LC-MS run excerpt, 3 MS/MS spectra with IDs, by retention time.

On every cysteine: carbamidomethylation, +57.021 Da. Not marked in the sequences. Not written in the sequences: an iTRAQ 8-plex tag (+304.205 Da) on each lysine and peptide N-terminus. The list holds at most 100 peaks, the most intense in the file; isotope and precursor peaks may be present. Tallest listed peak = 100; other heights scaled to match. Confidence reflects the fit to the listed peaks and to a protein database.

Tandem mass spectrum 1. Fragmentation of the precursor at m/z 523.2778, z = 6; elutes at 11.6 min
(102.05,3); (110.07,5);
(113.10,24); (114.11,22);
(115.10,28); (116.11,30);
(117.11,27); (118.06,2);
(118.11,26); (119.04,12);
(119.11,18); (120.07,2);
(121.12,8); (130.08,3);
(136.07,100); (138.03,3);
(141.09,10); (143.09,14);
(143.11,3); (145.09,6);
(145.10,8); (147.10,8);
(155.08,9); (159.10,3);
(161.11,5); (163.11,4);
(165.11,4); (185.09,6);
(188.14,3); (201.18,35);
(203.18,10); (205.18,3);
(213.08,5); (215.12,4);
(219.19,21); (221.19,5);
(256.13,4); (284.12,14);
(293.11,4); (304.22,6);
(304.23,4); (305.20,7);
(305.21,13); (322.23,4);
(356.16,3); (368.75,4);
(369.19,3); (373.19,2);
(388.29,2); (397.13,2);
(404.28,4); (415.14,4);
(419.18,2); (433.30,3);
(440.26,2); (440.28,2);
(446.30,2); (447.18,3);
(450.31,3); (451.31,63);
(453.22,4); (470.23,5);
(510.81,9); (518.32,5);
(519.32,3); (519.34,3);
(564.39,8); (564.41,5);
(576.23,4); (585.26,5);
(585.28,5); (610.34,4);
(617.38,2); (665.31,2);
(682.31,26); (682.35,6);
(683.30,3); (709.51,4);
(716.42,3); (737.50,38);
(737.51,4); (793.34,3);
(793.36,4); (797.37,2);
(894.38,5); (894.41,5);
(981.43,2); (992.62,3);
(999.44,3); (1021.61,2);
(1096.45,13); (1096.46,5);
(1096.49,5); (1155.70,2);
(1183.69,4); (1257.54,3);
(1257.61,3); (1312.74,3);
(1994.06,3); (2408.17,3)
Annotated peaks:
m/z 451.31: y1 +K
m/z 564.39: y2 +I
m/z 737.51: b1 +K
m/z 446.30: b3(2+) +PG
m/z 510.81: b4(2+) +E
m/z 1183.69: b5 +Y
m/z 1312.74: b6 +E
m/z 1994.06: b12
m/z 2408.17: b16
m/z 709.51: a1
m/z 113.10: reporter ion
m/z 114.11: reporter ion
m/z 115.10: reporter ion
m/z 116.11: reporter ion
m/z 117.11: reporter ion
m/z 118.11: reporter ion
m/z 119.11: reporter ion
m/z 121.12: reporter ion
Best candidate: KPGEYEPSERPDPDSDYIK (prob. 99%)

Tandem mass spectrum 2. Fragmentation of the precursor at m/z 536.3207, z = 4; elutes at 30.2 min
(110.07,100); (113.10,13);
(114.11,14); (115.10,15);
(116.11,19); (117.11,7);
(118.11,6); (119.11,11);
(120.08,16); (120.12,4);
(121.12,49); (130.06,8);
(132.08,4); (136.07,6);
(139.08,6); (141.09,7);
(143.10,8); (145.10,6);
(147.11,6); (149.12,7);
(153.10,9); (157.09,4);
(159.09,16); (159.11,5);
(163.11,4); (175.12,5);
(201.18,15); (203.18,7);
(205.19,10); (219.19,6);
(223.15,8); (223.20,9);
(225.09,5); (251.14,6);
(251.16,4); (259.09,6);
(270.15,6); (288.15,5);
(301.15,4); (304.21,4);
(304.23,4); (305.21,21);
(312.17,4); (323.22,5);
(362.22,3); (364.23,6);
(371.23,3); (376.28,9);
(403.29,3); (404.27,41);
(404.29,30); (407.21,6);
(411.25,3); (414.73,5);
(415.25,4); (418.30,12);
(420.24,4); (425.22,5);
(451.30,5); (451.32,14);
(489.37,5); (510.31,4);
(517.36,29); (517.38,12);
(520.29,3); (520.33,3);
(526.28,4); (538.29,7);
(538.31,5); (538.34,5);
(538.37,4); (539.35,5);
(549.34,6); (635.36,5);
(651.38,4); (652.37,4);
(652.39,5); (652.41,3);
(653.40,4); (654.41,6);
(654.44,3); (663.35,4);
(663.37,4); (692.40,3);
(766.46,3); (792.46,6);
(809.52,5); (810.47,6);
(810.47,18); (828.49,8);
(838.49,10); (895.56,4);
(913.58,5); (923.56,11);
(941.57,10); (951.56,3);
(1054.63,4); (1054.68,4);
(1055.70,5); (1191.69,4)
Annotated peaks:
m/z 451.32: y1 +K
m/z 538.34: y2 +S
m/z 652.39: y3 +N
m/z 951.56: y5 +LW
m/z 404.29: b1 +V
m/z 517.36: b2 +I
m/z 371.23: b4(2+) +HS
m/z 828.49: b5 +S
m/z 941.57: b6 +L
m/z 1054.68: b7 +I
m/z 1191.69: b8 +H
m/z 520.33: y2-18
m/z 635.36: y3-17
m/z 692.40: y9-18(2+)
m/z 810.47: b5-18
m/z 923.56: b6-18
m/z 376.28: a1
m/z 489.37: a2
m/z 913.58: a6
m/z 425.22: int(IHSS)
m/z 113.10: reporter ion
m/z 114.11: reporter ion
m/z 115.10: reporter ion
m/z 116.11: reporter ion
m/z 117.11: reporter ion
m/z 118.11: reporter ion
m/z 119.11: reporter ion
m/z 120.12: reporter ion
m/z 121.12: reporter ion
Best candidate: VIHSSLIHLWNSK (prob. 99%)

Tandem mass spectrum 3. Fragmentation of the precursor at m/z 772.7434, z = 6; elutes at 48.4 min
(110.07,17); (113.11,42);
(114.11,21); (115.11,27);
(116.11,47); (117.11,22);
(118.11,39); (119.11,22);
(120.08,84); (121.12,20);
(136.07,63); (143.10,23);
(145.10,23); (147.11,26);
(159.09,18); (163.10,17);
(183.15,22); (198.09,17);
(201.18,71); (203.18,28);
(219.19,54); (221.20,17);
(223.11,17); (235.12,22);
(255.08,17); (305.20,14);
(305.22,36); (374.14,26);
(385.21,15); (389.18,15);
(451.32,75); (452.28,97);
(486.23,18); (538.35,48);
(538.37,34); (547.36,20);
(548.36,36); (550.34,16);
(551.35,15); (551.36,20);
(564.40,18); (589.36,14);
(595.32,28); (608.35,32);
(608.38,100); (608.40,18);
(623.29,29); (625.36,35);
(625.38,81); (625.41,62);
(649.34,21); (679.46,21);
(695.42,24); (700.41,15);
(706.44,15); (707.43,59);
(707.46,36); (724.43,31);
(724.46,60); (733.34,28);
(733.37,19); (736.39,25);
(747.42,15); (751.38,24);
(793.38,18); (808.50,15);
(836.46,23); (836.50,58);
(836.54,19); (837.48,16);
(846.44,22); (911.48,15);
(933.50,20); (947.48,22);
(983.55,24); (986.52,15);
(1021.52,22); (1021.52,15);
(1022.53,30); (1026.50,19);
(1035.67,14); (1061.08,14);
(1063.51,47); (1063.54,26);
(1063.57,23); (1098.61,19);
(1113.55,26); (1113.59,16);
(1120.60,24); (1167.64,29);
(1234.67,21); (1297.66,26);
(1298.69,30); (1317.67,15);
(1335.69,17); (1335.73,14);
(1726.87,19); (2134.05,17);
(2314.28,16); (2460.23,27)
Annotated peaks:
m/z 451.32: y1 +K
m/z 538.35: y2 +S
m/z 625.38: y3 +S
m/z 724.46: y4 +V
m/z 452.28: b1 +F
m/z 551.36: b2 +V
m/z 608.38: b3 +G
m/z 707.43: b4 +V
m/z 836.50: b5 +E
m/z 983.55: b6 +F
m/z 2460.23: b16
m/z 608.35: y3-17
m/z 706.44: y4-18
m/z 625.36: y9-17(2+)
m/z 385.21: int(VGVE)
m/z 389.18: int(PYQ)
m/z 486.23: int(PPYQ)
m/z 623.29: int(PPYQH)
m/z 110.07: imm(H)
m/z 136.07: imm(Y)
m/z 113.11: reporter ion
m/z 114.11: reporter ion
m/z 115.11: reporter ion
m/z 116.11: reporter ion
m/z 117.11: reporter ion
m/z 118.11: reporter ion
m/z 119.11: reporter ion
m/z 121.12: reporter ion
Best candidate: FVGVEFDSYSNSEFKDPPYQHIGIDVNTLVSSK (prob. 90%)

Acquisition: The sample was prepared from Arachis hypogaea. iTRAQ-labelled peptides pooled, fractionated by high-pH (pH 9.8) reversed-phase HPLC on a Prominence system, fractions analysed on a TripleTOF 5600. Sample details: run type: fraction series; material: shell; extract: high-pH reversed-phase peptide fraction; itraq channels: mixed treatment conditions. Digest: trypsin. What were the spectra measured on? TripleTOF 5600.